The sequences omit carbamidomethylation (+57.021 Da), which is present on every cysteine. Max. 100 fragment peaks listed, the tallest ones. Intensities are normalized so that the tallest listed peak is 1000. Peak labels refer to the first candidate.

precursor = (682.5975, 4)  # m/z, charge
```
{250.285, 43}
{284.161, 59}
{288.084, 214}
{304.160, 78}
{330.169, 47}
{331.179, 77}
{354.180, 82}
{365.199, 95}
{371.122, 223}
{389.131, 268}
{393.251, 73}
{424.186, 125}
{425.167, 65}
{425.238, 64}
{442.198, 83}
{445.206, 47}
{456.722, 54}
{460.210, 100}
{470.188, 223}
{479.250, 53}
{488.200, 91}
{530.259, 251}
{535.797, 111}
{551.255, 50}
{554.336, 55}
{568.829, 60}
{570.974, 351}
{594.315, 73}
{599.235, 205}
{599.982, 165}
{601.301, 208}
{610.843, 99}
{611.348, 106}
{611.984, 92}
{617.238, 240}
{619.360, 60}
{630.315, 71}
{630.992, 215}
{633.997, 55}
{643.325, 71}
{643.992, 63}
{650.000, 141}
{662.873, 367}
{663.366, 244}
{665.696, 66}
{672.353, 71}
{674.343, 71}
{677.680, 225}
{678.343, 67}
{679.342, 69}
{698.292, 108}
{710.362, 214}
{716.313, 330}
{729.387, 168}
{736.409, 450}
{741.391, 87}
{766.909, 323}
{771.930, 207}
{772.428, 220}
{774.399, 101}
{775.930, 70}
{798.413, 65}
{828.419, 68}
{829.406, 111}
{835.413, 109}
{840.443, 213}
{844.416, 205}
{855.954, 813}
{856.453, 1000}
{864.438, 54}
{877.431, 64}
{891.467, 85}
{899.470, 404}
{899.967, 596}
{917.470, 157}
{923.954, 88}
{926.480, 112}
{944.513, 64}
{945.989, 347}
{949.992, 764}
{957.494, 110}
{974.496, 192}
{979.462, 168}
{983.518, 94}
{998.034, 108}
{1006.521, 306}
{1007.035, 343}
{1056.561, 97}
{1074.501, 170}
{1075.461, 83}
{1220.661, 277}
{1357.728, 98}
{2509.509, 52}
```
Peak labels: b3 288.084 | internal TVE 330.169 | internal PQQ 354.180 | b4-H2O 371.122 | b4 389.131 | y3 393.251 | b5-H2O 470.188 | b5 488.200 | y14³⁺ 570.974 | b6-H2O 599.235 | y15³⁺ 599.982 | y10²⁺ 610.843 | y10²⁺ iso1 611.348 | b6 617.238 | parent-NH3⁴⁺ 678.343 | b7 716.313 | y14²⁺ 855.954 | y14²⁺ iso1 856.453 | y7-NH3 891.467 | y15²⁺ 899.470 | y15²⁺ iso1 899.967 | y16²⁺ 949.992 | y10 1220.661 | y11 1357.728
Interpretation: N(deam)GDTVEVLTSPQQHPSKDWLTFVK
Estimated probability: 90%
Precursor mass error: +2.1 ppm; Matched intensity: 43%; Bonds covered: 11 of 23; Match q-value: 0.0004; Measured neutral mass: 2726.361 Da; Order taken from the database: N1-D3, P11-Q13, P15-T21, F22-K24

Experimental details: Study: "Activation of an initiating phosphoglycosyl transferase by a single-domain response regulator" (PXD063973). Taxonomy: Myxococcus xanthus DK 1622. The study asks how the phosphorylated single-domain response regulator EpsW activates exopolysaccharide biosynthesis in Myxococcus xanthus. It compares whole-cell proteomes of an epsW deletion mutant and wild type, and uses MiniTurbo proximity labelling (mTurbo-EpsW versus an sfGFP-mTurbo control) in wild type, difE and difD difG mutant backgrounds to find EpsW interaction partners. The sample: strain: DK1622 background; material: cells. Digested with trypsin. Recorded with HCD fragmentation (instrument: Orbitrap Exploris 480).